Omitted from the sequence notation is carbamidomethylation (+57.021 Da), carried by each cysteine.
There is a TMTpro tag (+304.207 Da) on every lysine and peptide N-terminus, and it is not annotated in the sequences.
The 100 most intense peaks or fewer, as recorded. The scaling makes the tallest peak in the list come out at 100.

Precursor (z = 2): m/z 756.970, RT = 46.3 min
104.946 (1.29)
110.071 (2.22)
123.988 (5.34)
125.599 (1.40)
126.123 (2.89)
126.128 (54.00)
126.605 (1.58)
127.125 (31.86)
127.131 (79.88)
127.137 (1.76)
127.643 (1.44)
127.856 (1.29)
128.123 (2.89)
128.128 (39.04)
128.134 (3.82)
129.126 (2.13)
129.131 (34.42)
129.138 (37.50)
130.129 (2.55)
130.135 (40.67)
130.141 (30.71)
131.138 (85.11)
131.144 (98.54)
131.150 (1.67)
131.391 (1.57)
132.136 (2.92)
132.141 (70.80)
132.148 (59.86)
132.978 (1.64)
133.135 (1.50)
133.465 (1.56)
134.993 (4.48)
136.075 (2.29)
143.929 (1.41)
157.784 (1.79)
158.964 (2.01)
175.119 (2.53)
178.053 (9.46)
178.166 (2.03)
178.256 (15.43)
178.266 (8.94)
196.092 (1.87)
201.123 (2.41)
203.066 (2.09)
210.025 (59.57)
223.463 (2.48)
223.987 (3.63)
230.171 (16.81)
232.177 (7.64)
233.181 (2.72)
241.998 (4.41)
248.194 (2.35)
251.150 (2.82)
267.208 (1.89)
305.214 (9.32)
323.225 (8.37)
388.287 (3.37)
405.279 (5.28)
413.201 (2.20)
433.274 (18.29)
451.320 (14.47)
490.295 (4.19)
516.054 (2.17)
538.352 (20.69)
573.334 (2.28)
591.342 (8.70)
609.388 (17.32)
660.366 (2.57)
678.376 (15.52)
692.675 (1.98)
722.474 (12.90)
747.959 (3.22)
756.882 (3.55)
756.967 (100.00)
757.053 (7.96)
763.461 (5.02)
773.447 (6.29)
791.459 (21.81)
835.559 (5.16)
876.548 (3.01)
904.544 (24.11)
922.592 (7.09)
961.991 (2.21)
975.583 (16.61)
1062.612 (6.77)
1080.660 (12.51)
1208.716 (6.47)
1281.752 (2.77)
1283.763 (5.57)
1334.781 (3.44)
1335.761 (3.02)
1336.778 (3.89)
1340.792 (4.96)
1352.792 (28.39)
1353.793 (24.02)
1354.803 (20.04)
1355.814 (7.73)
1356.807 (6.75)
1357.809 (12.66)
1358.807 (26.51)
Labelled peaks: 451.320: y(1); 538.352: y(2); 609.388: y(3); 722.474: y(4); 835.559: y(5); 922.592: y(6); 1080.660: y(8); 433.274: b(1); 490.295: b(2); 591.342: b(3); 678.376: b(4); 791.459: b(5); 904.544: b(6); 975.583: b(7); 1062.612: b(8); 573.334: b(3)-H2O; 660.366: b(4)-H2O; 773.447: b(5)-H2O; 405.279: a(1); 763.461: a(5); 876.548: a(6); 747.959: precursor-H2O^2; 756.967: precursor^2; 201.123: SL internal; 305.214: whole tag; 126.123: tag reporter; 126.128: tag reporter; 127.125: tag reporter; 127.131: tag reporter; 127.137: tag reporter; 128.123: tag reporter; 128.128: tag reporter; 128.134: tag reporter; 129.126: tag reporter; 129.131: tag reporter; 129.138: tag reporter; 130.129: tag reporter; 130.135: tag reporter; 130.141: tag reporter; 131.138: tag reporter; 131.144: tag reporter; 131.150: tag reporter; 132.136: tag reporter; 132.141: tag reporter; 132.148: tag reporter
Candidates, best first:
  QGTSLLASK [firm, 99%]
Intensity explained: 74%
Backbone bonds with an ion: 8 of 8
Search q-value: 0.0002
Protein's organism: Mus musculus
Observed mass: 1511.925 Da

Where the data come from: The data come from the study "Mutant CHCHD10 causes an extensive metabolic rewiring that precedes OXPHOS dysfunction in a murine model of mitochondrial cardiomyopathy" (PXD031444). Derived from Mus musculus. Conditions of this sample: material: heart. Cleavage enzyme: trypsin. Spectra were recorded on Orbitrap Fusion Lumos using HCD fragmentation.